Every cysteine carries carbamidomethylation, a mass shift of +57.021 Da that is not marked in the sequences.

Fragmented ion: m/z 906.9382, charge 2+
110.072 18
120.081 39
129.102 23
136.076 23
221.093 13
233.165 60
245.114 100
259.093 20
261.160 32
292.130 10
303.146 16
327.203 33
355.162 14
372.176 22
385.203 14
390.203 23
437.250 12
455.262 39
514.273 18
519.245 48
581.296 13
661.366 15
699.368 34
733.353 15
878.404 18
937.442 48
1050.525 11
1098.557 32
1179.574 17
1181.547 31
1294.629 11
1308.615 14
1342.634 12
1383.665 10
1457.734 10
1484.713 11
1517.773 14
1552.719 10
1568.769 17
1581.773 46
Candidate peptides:
  FIEEIGFYDPTKQPE (confidence 90%)
Modified residues: none
Calculated monoisotopic mass: 1811.8618 Da
Matched intensity: 57%
Cleavage: one end was not made by the enzyme
Order taken from the database: F1-I2, G6-D9, P10-Q13, P14-E15
Peak assignments:
110.072 18 unassigned
120.081 39 imm(F)
129.102 23 unassigned
136.076 23 imm(Y)
221.093 13 unassigned
233.165 60 a2
245.114 100 y2
259.093 20 int EE
261.160 32 b2
292.130 10 unassigned
303.146 16 unassigned
327.203 33 int PTK
355.162 14 y3-H2O
372.176 22 int IEE
385.203 14 unassigned
390.203 23 b3
437.250 12 unassigned
455.262 39 int PTKQ
514.273 18 unassigned
519.245 48 b4
581.296 13 unassigned
661.366 15 unassigned
699.368 34 y6
733.353 15 unassigned
878.404 18 unassigned
937.442 48 unassigned
1050.525 11 unassigned
1098.557 32 unassigned
1179.574 17 unassigned
1181.547 31 y10
1294.629 11 y11
1308.615 14 unassigned
1342.634 12 unassigned
1383.665 10 unassigned
1457.734 10 unassigned
1484.713 11 unassigned
1517.773 14 unassigned
1552.719 10 y13
1568.769 17 b13
1581.773 46 unassigned

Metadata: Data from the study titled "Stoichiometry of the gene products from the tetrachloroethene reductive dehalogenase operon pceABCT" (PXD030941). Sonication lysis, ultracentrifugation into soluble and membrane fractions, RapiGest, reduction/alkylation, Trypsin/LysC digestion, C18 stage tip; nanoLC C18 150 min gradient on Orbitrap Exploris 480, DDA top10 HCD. Digestion of the proteins employed trypsin. The experiment used Orbitrap Exploris 480 as its mass spectrometer.